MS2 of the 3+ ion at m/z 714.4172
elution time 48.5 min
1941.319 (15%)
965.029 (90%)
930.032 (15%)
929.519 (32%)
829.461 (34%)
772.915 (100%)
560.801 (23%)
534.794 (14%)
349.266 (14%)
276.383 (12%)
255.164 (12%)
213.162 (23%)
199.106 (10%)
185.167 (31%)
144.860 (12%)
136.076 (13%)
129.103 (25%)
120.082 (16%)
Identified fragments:
m/z 120.082: Imm-F
m/z 185.167: a2
m/z 213.162: b2
m/z 560.801: y10^2
m/z 772.915: y14^2
m/z 829.461: y15^2
m/z 929.519: y17^2
m/z 965.029: y18^2
Best hit: IVASLLPVLDNFERAVAASR 90%
Calculated mass: 2140.2004 Da
Precursor error: +13.7 ppm
Explained intensity: 71%
Bonds covered: 5 of 19
Taxon: Acididesulfobacillus acetoxydans

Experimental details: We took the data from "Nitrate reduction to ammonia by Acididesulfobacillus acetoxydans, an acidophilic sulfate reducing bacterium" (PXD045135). The biological source of the sample is Acididesulfobacillus acetoxydans. Sample conditions: strain: DSM 29876; material: cells; medium: anoxic basal medium with glycerol and yeast extract; time: mid-exponential phase; treatment: sulfate as electron acceptor (20 mM sulfate). Enzyme: trypsin. Fragment spectra were generated by HCD and measured on Orbitrap Exploris 480.